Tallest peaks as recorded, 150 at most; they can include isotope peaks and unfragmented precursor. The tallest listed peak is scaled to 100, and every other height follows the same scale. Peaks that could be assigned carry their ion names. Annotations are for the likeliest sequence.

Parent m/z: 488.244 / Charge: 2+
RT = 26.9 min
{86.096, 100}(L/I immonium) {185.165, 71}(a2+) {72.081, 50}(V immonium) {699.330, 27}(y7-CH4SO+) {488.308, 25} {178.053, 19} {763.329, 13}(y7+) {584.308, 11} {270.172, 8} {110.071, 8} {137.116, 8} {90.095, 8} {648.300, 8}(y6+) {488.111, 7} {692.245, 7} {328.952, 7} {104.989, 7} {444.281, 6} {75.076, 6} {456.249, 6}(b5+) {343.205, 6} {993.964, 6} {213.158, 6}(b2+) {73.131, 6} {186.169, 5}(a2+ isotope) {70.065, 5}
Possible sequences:
#1 VIDGATM(+15.99)SR(+10.01), probability 0.40
Neutral mass: 974.473 Da

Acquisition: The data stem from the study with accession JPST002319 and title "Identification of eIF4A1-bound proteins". The sample comes from Homo sapiens. The sample: strain: HEK293; material: cells; extract: streptavidin pulldown; silac mix: light naive cells vs heavy SBP-tagged eIF4A1-expressing cells. The peptides result from digestion with trypsin. Spectra from Q Exactive.